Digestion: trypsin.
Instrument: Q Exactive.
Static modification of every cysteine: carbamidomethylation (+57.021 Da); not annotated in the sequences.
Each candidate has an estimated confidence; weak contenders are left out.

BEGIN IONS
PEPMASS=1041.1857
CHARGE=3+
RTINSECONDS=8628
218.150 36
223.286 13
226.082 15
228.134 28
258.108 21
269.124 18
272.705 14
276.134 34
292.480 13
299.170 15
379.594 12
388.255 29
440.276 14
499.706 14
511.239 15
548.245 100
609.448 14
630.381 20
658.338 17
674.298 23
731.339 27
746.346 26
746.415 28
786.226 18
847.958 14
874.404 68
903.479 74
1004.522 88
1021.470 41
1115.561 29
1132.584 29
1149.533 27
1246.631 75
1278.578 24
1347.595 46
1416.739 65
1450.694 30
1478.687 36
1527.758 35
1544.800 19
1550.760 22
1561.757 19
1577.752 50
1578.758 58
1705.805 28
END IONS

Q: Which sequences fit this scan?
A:
- ERFDPTQFQESIVQGLNQTGTDLEAVAK	confident

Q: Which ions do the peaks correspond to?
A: 218.150 [y2]; 228.134 [int(VQ)]; 258.108 [int(QE)]; 269.124 [b2-NH3]; 276.134 [int(QF)]; 299.170 [int(QGL)]; 388.255 [y4]; 511.239 [b8++]; 548.245 [b4]; 630.381 [y6]; 674.298 [b11-H2O++]; 731.339 [b12-NH3++]; 746.346 [b6]; 874.404 [b7]; 903.479 [y9]; 1004.522 [y10]; 1021.470 [b8]; 1115.561 [y11-NH3]; 1132.584 [y11]; 1149.533 [b9]; 1246.631 [y12]; 1278.578 [b10]; 1347.595 [b11-H2O]; 1416.739 [y14]; 1450.694 [a12]; 1478.687 [b12]; 1527.758 [y15-NH3]; 1544.800 [y15]; 1577.752 [b13]; 1578.758 [b13 iso1]; 1705.805 [b14]

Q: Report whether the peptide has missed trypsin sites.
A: Cleavage was missed after R2, for a total of 1.